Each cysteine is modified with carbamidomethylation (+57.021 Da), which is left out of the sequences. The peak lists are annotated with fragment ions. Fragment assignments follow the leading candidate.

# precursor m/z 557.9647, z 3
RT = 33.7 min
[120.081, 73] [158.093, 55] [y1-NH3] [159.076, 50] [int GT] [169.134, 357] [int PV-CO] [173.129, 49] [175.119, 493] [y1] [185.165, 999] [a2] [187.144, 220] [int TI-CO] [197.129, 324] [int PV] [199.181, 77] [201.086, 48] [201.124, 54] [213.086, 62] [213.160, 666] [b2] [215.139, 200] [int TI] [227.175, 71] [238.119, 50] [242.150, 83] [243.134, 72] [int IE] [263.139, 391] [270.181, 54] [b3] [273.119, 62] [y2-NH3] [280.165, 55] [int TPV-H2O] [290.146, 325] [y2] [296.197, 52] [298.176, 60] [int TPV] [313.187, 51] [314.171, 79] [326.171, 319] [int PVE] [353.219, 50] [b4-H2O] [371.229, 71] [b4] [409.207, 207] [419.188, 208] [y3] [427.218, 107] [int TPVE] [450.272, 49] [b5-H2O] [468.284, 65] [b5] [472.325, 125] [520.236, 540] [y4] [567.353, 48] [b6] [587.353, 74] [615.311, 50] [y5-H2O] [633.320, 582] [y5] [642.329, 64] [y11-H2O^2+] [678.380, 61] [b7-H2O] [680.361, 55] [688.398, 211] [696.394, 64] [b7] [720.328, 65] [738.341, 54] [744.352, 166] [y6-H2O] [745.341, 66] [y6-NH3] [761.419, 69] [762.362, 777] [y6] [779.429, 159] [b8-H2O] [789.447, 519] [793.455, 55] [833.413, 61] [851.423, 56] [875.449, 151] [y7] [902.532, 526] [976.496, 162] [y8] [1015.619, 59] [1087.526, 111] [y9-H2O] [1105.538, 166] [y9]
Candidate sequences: {"VLGTPVETIELTEDR": "secure, 99%"}
Monoisotopic mass: 1670.8727 Da; Matched intensity: 71%; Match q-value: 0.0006; Protein: Multifunctional protein CAD (CAD, P27708); Location: 501-515; Precursor neutral mass: 1670.872 Da; Order not shown by the fragments: V1-L2

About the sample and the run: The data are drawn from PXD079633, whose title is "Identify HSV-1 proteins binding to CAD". Sample from Homo sapiens. The study asks which herpes simplex virus 1 proteins bind the host enzyme CAD, which HSV-1 activates to drive pyrimidine synthesis and RelA deamidation. HEK293T cells expressing Flag-tagged CAD were infected with HSV-1, and CAD complexes were pulled down with anti-Flag beads (IgG beads as control) for LC-MS/MS identification of interacting proteins. Recorded for this sample: strain: HEK293T; material: cell lysate; genotype: overexpression of Flag-tagged CAD; treatment: HSV-1 infection. The digesting enzyme was trypsin. Instrument and fragmentation method: Q Exactive, HCD.